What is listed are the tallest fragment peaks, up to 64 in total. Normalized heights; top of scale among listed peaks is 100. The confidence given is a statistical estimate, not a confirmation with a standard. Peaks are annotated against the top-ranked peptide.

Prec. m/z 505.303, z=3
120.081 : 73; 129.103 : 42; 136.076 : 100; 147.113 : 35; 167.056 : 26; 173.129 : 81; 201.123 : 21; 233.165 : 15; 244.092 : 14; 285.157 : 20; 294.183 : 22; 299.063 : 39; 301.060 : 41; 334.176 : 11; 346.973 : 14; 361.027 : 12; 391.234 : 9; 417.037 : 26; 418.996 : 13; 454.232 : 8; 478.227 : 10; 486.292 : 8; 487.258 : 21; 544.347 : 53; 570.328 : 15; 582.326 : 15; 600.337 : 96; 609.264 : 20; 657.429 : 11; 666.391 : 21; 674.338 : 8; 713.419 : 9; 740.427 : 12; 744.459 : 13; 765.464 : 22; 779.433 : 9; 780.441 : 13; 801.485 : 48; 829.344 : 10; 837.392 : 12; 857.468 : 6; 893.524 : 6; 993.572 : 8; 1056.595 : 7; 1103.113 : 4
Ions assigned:
600.337 → b6
544.347 → y5
801.485 → y8
129.103 → y1-H2O
147.113 → y1
487.258 → b5
285.157 → int LGN
582.326 → b6-H2O
744.459 → y7
657.429 → y6
713.419 → b7
857.468 → b9
Leading candidate: KPSSSIIGSLGNLIK
Confidence: confident, 99%
PTMs: none
Chemical formula: C67H120N18O21
Calculated monoisotopic mass: 1512.8875 Da
Intensity explained: 34%
Bonds covered: 7 of 14
Protein match: Rhoptry neck protein 4 (PF3D7_1116000, Q8IIK5)
Location: 1020-1034
Species: Plasmodium falciparum
Measured neutral mass: 1512.887 Da
Residues the ladder does not order: K1-S5, G11-I14

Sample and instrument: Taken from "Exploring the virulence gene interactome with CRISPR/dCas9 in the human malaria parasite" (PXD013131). Organism of origin: Plasmodium falciparum 3D7. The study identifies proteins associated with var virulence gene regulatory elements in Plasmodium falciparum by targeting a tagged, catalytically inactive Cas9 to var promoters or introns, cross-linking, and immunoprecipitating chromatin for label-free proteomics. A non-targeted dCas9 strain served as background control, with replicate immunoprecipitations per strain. Protease used: trypsin. Fragmentation was carried out by HCD, with Q Exactive HF-X as the instrument.